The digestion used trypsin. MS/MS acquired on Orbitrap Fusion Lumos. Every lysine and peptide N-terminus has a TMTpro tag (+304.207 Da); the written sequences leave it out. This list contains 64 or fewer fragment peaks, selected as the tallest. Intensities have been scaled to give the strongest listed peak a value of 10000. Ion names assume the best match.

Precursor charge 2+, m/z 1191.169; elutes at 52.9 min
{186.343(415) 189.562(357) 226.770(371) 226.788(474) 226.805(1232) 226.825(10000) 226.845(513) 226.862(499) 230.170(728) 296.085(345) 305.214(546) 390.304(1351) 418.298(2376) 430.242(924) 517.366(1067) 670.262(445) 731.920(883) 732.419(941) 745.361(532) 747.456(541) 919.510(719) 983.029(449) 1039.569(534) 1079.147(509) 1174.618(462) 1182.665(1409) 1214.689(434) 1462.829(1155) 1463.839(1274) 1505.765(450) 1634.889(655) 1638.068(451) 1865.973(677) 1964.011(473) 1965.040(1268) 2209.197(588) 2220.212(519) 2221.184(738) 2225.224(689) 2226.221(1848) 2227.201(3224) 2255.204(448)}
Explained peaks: y4 = 430.24, y11 = 1462.83, y11 2+ = 731.92, y13 = 1634.89, b1 = 418.30, b2 = 517.37, b4 = 747.46, b6 = 919.51, a1 = 390.30, precursor-NH3 2+ = 1182.67, intact tag = 305.21, y11 2+ 13C = 732.42, y11 13C = 1463.84
Proposed peptides:
1. IVTEGDKSSVVNNPTGR	high, 90%
Modified residues: only the fixed ones; Formula: C89[13C]14H175N25[15N]4O34; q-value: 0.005; Observed mass: 2380.323 Da